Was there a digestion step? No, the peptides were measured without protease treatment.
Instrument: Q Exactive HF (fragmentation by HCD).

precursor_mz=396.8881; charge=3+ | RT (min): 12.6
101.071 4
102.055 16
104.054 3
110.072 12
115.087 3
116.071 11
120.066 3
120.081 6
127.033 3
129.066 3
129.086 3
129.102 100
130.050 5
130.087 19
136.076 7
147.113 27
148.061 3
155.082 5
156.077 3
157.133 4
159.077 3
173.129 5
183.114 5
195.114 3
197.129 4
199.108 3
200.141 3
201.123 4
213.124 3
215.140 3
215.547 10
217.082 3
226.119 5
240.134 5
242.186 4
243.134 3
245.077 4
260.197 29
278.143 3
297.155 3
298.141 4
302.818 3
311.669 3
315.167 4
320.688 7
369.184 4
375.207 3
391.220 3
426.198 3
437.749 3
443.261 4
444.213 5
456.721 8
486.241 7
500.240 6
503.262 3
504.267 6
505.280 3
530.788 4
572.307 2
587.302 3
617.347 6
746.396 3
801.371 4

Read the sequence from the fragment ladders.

The precursor m/z of 396.8881 at charge 3+ translates to a neutral mass of 1187.642 Da.

Stepping through the y ions from the C-terminus, beginning from water plus a proton (19.018):
y1 147.113: +128.095 = K
y2 260.197: +113.084 = L/I
y4 504.267: +244.070 = maybe D + E, or M(+15.99) + P; order not shown
y5 617.347: +113.080 = L/I
y6 746.396: +129.049 = E
The last y ion falls 442.25 short of MH+, which corresponds to a gap, not read here

Reading from the N-terminal end, the b series starts at a proton (1.007):
b2 200.141: +199.134 = maybe A + K; order not shown
b3 315.167: +115.026 = D
b4 443.261: +128.094 = K
b5 572.307: +129.046 = E

Partial sequence: [gap 199.134]DKEL[gap 244.070]LK. Read L as L or I.

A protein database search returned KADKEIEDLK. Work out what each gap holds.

199.134 Da is KA, whose residues add up to 199.132.
244.070 Da is ED, whose residues add up to 244.070.
The whole peptide comes to 1187.640 Da, against 1187.642 measured.

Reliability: 99%
Identified fragments: immonium E at 102.06 | y1-H2O at 129.10 | y1-NH3 at 130.09 | y1 at 147.11 | b2-NH3 at 183.11 | b2 at 200.14 | y2-H2O at 242.19 | y2 at 260.20 | b5-NH3++ at 278.14 | b3-H2O at 297.16 | b3-NH3 at 298.14 | b3 at 315.17 | y7++ at 437.75 | b4 at 443.26 | internal ADKE at 444.21 | b8-NH3++ at 456.72 | y4 at 504.27 | y9++ at 530.79 | b5 at 572.31 | y5 at 617.35 | y6 at 746.40